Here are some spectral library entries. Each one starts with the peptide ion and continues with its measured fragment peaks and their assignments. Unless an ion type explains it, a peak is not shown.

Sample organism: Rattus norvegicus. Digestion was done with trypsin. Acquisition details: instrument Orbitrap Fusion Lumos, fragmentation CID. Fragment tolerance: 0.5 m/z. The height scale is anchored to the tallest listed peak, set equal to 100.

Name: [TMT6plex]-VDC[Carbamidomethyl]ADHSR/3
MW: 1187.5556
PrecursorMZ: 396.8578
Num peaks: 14
175.14 6 y1
200.19 17 y3^2+
257.67 8 y4^2+
262.13 16 y2
373.24 52 y6^2+
390.89 100 precursor-H2O^3+
444.24 44 b2
445.17 8 b2 isotope
464.30 8 b6^2+
514.23 29 y4
585.30 6 y5
604.27 16 b3
675.33 5 b4
790.38 10 b5
Chance of being right: 99%